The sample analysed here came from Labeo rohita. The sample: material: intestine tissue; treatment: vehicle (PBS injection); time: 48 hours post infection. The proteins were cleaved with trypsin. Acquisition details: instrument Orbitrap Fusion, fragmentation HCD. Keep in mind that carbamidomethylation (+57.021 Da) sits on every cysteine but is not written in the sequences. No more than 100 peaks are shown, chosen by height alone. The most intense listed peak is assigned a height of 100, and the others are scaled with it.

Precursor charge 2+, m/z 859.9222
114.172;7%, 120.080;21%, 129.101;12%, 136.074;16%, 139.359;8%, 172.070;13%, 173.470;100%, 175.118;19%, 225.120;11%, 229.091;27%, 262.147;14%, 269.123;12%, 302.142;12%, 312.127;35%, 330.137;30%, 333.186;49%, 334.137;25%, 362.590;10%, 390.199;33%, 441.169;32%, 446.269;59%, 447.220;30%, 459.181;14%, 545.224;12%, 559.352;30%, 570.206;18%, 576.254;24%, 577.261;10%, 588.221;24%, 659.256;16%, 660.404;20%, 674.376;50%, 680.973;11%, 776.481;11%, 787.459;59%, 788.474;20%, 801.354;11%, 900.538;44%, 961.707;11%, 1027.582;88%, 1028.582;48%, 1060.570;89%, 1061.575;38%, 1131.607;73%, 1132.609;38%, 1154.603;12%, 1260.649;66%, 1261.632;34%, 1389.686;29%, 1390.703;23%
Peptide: [Carbamyl]-GAGTEEACLIDILASR (prob. 85%)
PTMs: carbamylation on the N-terminus
Elemental formula: C70H119N21O27S
Monoisotopic mass: 1717.8305 Da
Precursor mass error: -0.4 ppm
Cleavages seen: 14 of 15
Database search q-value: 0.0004
Protein match: Annexin (ROHU_022198, A0A498M537)
Neutral mass: 1717.830 Da
Assignments: y9 1060.570; y10 1131.607; y11 1260.649; y4 446.269; y7 787.459; y6 674.376; y3 333.186; y8 900.538; y9 iso1 1061.575; y10 iso1 1132.609; b4-H2O 312.127; b5-H2O 441.169; y5 559.352; b4 330.137; y12 1389.686; b3 229.091; b6 588.221; y1 175.118; b6-H2O 570.206; b7 659.256; y2 262.147; b5 459.181; b2 172.070; a4 302.142